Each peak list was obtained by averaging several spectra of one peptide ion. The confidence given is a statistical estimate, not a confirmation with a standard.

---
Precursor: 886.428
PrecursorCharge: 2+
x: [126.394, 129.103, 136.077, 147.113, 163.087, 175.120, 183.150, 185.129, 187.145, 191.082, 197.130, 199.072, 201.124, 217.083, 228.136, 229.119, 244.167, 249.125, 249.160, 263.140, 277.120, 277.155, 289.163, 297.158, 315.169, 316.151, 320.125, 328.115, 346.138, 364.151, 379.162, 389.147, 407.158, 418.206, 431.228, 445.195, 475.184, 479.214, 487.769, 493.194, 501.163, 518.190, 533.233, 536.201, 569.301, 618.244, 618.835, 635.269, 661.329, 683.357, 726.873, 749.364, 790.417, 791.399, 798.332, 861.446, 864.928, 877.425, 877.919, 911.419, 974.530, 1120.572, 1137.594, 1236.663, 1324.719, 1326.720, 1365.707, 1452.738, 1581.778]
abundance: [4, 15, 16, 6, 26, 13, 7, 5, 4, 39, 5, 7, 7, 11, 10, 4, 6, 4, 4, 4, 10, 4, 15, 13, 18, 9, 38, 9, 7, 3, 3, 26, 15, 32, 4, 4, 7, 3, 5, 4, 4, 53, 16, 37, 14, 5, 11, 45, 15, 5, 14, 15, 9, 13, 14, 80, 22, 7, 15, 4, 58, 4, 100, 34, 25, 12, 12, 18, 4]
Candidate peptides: {"(+43.01)-FESEVYILSKDEGGR": "99%"}
Mods: carbamylation on the N-terminus; Elemental formula: C77H118N20O28; Monoisotopic mass: 1770.8424 Da; Explained intensity: 79%
Marked peaks:
| m/z | ion |
|---|---|
| 1137.594 | y10 |
| 861.446 | y8 |
| 974.530 | y9 |
| 518.190 | b4-H2O |
| 635.269 | b5 |
| 191.082 | b1 |
| 320.125 | b2 |
| 536.201 | b4 |
| 1236.663 | y11 |
| 418.206 | y4 |
| 389.147 | b3-H2O |
| 163.087 | a1 |
| 1452.738 | y13 |
| 533.233 | y5 |
| 136.077 | Imm-Y |
| 661.329 | y6 |
| 877.919 | precursor-NH3++ |
| 407.158 | b3 |
| 289.163 | y3 |
| 569.301 | y10++ |
| 726.873 | y13++ |
| 798.332 | b6 |
| 175.120 | y1 |
| 791.399 | y14++ |
| 1365.707 | y12 |
| 217.083 | int ES |
| 618.835 | y11++ |
| 316.151 | int SEV |
| 199.072 | int ES-H2O |
| 877.425 | precursor-H2O++ |
| 201.124 | int LS |
| 487.769 | y9++ |
| 683.357 | y12++ |
| 249.160 | int YI-CO |
| 229.119 | int EV |
| 1581.778 | y14 |
| 1120.572 | y10-NH3 |
| 263.140 | int VY |
| 445.195 | int ESEV |
| 277.155 | int YI |
| 431.228 | y8++ |
| 911.419 | b7 |
| 479.214 | int SEVY |
| 379.162 | a3 |

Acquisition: Sample organism: Escherichia coli. Fragmented using HCD.